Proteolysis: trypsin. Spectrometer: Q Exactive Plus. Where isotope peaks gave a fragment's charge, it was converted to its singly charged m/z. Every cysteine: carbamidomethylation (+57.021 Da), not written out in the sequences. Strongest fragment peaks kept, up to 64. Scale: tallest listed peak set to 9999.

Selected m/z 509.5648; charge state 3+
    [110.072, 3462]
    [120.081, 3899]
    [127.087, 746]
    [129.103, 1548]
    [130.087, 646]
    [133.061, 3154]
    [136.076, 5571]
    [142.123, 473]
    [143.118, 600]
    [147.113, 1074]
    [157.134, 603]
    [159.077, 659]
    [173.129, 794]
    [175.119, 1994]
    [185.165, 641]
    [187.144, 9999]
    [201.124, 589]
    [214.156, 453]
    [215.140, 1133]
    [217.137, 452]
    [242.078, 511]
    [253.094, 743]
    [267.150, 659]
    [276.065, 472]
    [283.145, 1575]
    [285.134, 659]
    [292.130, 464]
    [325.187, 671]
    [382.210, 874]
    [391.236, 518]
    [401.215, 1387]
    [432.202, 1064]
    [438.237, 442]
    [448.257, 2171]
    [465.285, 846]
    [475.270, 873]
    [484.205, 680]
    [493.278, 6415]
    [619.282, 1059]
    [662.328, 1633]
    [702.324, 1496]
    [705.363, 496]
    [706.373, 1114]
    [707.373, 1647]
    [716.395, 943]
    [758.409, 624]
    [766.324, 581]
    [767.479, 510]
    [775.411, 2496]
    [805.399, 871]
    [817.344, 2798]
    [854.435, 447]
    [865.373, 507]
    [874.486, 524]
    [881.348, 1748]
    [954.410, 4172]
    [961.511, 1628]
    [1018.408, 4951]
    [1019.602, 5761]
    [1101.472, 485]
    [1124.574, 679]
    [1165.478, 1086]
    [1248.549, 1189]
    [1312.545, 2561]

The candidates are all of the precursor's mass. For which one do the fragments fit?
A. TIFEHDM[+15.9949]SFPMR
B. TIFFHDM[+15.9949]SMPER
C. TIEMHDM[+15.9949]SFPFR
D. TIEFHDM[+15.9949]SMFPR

B - TIFFHDM[+15.9949]SMPER. Series b and y, matched ions: 4 for A, 9 for B, 3 for C and 3 for D.

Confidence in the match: 85%
Alternatives: TIFFHDMSM[+15.9949]PER (confidence 10%)
Marked peaks under the best match:
ion	m/z
a2	187.14
y8	1018.41
y8-CH4SO	954.41
immonium F	120.08
immonium H	110.07
y10	1312.55
y1	175.12
y7	881.35
y6-CH4SO	702.32
y3	401.22
y10-CH4SO	1248.55
b2	215.14
y9	1165.48
int FFH	432.20
y5	619.28
y6	766.32
y9-CH4SO	1101.47